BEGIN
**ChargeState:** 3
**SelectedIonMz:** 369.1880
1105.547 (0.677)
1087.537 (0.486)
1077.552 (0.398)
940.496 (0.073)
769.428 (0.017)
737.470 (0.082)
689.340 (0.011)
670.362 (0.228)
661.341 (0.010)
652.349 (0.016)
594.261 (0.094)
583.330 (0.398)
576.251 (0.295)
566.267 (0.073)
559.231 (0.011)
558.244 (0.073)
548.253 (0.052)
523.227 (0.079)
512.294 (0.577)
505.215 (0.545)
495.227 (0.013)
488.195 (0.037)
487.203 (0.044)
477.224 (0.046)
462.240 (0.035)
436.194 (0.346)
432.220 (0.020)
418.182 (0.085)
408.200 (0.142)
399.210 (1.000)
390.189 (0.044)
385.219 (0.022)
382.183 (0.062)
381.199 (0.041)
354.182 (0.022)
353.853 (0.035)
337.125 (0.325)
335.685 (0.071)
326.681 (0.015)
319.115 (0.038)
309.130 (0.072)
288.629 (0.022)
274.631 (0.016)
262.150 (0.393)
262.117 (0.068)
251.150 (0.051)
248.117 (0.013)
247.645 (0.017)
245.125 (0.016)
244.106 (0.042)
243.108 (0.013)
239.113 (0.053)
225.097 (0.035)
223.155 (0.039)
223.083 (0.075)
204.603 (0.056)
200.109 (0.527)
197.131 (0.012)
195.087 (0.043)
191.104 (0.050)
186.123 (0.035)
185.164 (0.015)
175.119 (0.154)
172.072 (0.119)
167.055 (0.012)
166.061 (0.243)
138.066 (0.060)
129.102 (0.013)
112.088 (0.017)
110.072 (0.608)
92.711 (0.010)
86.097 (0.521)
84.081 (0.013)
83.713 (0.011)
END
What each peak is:
y3+: 399.210
p+: 1105.547
imm H: 110.072
y4+: 512.294
b5-H2O+: 505.215
y3++: 200.109
imm L/I: 86.097
y5+: 583.330
y2+: 262.150
b4+: 436.194
b3+: 337.125
b6-H2O+: 576.251
b1+: 166.061
y6+: 670.362
y1+: 175.119
a4+: 408.200
int GN: 172.072
b6+: 594.261
b4-H2O+: 418.182
b5+: 523.227
b2+: 223.083
y9+: 940.496
a6+: 566.267
a3+: 309.130
y6++: 335.685
b5++: 262.117
y3-NH3+: 382.183
a1+: 138.066
int LH: 251.150
y3-H2O++: 191.104
a2+: 195.087
y3-H2O+: 381.199
int LH-CO: 223.155
b3-H2O+: 319.115
y9-NH3++: 462.240
int HS: 225.097
y7++: 385.219
b6-H2O++: 288.629
y7+: 769.428
y4-H2O++: 247.645
imm R-NH3: 112.088
y2-NH3+: 245.125
y6-H2O+: 652.349
y6-H2O++: 326.681
b7-H2O+: 689.340
Putative IDs:
- [Formyl]-HGNVSALHSR (85%)
- none of these (15%)
Modified residues: formylation on the N-terminus
Molecular formula: C45H72N18O15
Calculated monoisotopic mass: 1104.5425 Da
Error: -0.3 ppm
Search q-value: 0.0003

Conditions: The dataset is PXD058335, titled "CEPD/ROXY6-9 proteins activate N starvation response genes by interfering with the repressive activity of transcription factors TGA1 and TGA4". The origin of the sample is Arabidopsis thaliana. Proximity labeling (TurboID) was used to identify proteins near the glutaredoxin-like protein ROXY9/CEPD in Arabidopsis roots, to understand how CEPDs activate nitrogen starvation response genes through TGA1/TGA4 transcription factors. Roots from UBQ10:HA2-TurboID-ROXY9 lines (cepd quadruple mutant background) and a UBQ10:HA2-TurboID control line, grown under full-nutrition or full-to-low nitrogen transfer regimes, were biotin-labeled in 4 independent experiments. Proteolytic enzyme: trypsin. Acquisition was done on Q Exactive HF. The software merged each recognised isotope cluster into one peak at charge 1.